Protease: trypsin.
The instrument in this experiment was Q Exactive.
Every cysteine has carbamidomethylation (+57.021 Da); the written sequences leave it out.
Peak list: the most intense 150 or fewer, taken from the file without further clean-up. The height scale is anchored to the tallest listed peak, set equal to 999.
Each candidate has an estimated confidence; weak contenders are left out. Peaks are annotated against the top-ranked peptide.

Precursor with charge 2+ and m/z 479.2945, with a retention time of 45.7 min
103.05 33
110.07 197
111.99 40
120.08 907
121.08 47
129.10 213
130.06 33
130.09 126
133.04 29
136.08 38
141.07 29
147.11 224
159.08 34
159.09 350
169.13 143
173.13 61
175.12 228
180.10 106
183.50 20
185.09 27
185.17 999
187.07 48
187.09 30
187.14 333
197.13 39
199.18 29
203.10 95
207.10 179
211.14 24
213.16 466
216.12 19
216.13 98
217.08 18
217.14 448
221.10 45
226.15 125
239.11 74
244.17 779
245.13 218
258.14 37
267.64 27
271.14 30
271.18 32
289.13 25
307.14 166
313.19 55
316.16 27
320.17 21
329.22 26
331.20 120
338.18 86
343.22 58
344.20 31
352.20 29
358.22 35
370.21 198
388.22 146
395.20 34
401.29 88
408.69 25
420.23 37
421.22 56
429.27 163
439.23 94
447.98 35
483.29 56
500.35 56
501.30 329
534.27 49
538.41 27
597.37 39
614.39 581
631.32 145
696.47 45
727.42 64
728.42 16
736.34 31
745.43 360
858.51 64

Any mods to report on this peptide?
No.

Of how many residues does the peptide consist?
9 residues.

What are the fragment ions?
147.11 is y_1 | 244.17 is y_2 | 331.20 is y_3 | 388.22 is y_4 | 501.30 is y_5 | 614.39 is y_6 | 745.43 is y_7 | 858.51 is y_8 | 213.16 is b_2 | 344.20 is b_3 | 129.10 is y_1-H2O | 130.09 is y_1-NH3 | 226.15 is y_2-H2O | 313.19 is y_3-H2O | 370.21 is y_4-H2O | 483.29 is y_5-H2O | 727.42 is y_7-H2O | 185.17 is a_2 | 185.09 is int(SP) | 217.14 is int(LM-CO) | 245.13 is int(LM) | 258.14 is int(LGS) | 358.22 is int(LMI) | 728.42 is y_7-H2O 13C

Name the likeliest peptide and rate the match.
VLMILGSPK
Estimated confidence: 0.99

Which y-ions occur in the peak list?
y1, y2, y3, y4, y5, y6, y7 and y8.